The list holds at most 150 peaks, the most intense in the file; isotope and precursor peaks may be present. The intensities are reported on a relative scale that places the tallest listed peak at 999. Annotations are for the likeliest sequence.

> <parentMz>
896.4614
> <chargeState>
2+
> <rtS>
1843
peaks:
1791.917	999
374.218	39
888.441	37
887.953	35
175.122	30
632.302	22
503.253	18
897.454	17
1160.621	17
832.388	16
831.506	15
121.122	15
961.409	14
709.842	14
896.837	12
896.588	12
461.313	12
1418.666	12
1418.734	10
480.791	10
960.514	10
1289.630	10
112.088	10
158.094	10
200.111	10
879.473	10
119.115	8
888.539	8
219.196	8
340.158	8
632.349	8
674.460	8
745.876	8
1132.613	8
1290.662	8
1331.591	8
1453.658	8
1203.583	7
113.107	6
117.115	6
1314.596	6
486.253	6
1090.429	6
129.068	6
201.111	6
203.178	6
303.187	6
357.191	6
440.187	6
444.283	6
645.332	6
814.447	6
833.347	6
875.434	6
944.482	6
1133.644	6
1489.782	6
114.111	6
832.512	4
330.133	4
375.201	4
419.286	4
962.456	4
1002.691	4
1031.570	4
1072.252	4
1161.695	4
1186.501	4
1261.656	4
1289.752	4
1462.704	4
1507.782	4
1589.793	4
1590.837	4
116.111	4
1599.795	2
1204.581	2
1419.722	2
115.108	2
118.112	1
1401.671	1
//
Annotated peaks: immonium R-NH3 = 112.088; reporter ion = 113.107; reporter ion = 114.111; reporter ion = 115.108; reporter ion = 116.111; reporter ion = 117.115; reporter ion = 118.112; reporter ion = 119.115; reporter ion = 121.122; y1-NH3 = 158.094; y1 = 175.122; y3-NH3 = 357.191; y3 = 374.218; b1 = 461.313; y4 = 503.253; y5 = 632.302; b8++ = 645.332; a3 = 674.460; b4 = 831.506; y7 = 832.388; b4 isotope = 832.512; parent-NH3++ = 887.953; y8 = 961.409; b6 = 1031.570; b7 = 1160.621; y10-NH3 = 1186.501; y11-NH3 = 1314.596; y11 = 1331.591; b9-NH3 = 1401.671; b9 = 1418.734; b11-H2O = 1599.795; parent = 1791.917
Peptide call: (itraq8)-RQLEEAEEEAQR (prob. 0.90)
Calculated monoisotopic mass: 1790.9066 Da | Mass error: +0.9 ppm | Intensity explained: 79% | Source protein: Myosin-9 (MYH9, P35579) | Taxon: Homo sapiens | Observed mass: 1790.908 Da

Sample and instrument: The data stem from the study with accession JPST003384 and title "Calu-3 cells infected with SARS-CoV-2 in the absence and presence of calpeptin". Sample organism: Homo sapiens. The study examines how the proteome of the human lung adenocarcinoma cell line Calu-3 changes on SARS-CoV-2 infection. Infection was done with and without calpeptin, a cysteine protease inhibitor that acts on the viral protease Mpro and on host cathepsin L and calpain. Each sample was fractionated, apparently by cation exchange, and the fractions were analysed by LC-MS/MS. Sample conditions: strain: Calu-3; material: cells. Proteolysis: trypsin. Spectrometer: TripleTOF 5600.